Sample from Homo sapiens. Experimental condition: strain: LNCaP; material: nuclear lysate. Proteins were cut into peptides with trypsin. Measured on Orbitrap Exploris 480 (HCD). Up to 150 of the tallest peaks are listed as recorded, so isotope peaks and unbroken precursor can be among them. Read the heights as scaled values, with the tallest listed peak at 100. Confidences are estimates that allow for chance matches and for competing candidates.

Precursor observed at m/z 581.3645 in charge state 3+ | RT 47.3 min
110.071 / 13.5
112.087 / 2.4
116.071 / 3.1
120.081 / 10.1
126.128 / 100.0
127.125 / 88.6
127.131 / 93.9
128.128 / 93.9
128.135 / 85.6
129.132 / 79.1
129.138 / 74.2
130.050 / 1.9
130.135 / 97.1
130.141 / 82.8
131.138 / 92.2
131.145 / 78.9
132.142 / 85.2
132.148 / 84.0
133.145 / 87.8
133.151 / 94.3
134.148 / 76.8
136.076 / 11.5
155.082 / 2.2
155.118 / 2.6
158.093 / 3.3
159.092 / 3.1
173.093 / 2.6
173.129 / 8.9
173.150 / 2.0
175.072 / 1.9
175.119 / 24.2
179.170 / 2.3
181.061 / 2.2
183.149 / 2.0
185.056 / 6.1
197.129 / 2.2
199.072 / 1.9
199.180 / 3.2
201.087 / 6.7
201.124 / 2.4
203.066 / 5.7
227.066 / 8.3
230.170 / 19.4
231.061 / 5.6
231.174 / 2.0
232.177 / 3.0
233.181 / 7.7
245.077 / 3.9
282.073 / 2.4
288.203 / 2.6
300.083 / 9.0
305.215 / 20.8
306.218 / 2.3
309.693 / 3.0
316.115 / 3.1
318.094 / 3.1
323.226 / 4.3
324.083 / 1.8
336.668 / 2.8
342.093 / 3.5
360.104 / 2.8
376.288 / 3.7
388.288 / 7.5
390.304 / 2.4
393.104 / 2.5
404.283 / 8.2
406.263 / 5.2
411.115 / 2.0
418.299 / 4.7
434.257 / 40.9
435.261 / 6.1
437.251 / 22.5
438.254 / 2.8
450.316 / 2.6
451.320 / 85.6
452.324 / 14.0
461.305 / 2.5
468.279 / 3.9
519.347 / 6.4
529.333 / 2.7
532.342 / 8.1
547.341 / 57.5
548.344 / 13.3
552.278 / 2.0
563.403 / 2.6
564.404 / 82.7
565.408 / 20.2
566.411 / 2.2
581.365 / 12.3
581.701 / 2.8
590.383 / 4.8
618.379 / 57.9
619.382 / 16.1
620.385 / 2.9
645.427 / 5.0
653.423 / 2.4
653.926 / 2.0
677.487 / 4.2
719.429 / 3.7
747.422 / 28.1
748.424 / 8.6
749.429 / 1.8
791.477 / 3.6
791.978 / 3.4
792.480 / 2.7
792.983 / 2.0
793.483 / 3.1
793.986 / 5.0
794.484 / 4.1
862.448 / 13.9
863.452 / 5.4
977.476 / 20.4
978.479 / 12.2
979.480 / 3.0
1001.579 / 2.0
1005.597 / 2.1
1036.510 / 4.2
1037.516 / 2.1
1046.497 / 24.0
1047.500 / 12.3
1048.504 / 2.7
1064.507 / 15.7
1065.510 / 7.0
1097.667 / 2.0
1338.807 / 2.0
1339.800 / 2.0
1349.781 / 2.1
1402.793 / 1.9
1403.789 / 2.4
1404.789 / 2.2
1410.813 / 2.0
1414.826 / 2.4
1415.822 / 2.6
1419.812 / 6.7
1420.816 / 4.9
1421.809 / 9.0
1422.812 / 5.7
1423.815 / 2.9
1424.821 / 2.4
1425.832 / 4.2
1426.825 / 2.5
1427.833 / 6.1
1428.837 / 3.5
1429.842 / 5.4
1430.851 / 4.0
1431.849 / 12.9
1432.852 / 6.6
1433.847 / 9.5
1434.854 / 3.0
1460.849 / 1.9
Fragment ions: 175.119 (y1); 437.251 (y3); 552.278 (y4); 1097.667 (y6); 1338.807 (y8); 404.283 (b1); 532.342 (b2); 645.427 (b3); 653.423 (b6++); 158.093 (y1-NH3); 376.288 (a1); 581.365 (p+++); 112.087 (immonium R-NH3); 136.076 (immonium Y); 305.215 (intact tag); 126.128 (reporter); 127.125 (reporter); 127.131 (reporter); 128.128 (reporter); 128.135 (reporter); 129.132 (reporter); 129.138 (reporter); 130.135 (reporter); 130.141 (reporter); 131.138 (reporter); 131.145 (reporter); 132.142 (reporter); 132.148 (reporter); 133.145 (reporter); 133.151 (reporter); 134.148 (reporter); 306.218 (intact tag iso1); 438.254 (y3 iso1); 581.701 (p+++ iso1); 653.926 (b6++ iso1); 1339.800 (y8 iso1)
Suggested sequence: (+304.21)-VQILK(+304.21)DYVR (prob. 0.90)
PTMs: a TMTpro tag on the N-terminus and a TMTpro tag on K5; Formula: C68[13C]14H138N16[15N]4O20; Monoisotopic mass: 1741.0747 Da; Backbone bonds with an ion: 6 of 8; From protein: ATP-citrate synthase (ACLY, P53396); Precursor neutral mass: 1741.072 Da; Order not shown by the fragments: L4-K5, Y7-V8